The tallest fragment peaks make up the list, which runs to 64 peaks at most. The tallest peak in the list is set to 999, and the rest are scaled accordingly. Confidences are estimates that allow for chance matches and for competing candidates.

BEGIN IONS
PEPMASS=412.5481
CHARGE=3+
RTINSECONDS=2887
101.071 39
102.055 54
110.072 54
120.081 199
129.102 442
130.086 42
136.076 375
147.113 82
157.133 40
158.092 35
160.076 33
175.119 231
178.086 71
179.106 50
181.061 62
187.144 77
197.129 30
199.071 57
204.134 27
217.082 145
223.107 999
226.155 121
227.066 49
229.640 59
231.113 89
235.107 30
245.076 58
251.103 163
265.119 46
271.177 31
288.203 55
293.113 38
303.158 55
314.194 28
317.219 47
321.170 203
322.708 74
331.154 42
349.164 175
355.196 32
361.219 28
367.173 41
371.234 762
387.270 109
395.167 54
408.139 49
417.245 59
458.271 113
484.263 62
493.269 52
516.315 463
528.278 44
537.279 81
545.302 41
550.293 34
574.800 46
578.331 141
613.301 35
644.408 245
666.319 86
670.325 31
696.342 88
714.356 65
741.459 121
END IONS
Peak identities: 102.055: imm(E); 136.076: imm(Y); 158.092: y1-NH3; 175.119: y1; 217.082: internal ED-CO; 223.107: a2; 226.155: internal PK; 227.066: internal ED-H2O; 245.076: internal ED; 251.103: b2; 265.119: internal YE-CO; 271.177: y2-NH3; 288.203: y2; 293.113: internal YE; 314.194: y5-NH3^2+; 322.708: y5^2+; 355.196: internal PKE; 371.234: y6^2+; 387.270: y3; 408.139: internal YED; 484.263: y8-H2O^2+; 493.269: y8^2+; 516.315: y4; 574.800: y9^2+; 644.408: y5; 741.459: y6
Leading candidate: SYEDPKEVIR
Confidence in the match: 99%
Calculated monoisotopic mass: 1234.6194 Da | Precursor error: +2.5 ppm | Share of listed intensity explained: 60% | Bonds covered: 8 of 9 | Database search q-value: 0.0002 | Measured neutral mass: 1234.622 Da | Order taken from the database: E3-D4

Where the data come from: The sample was digested using trypsin. Spectra from Q Exactive HF, fragmentation method HCD.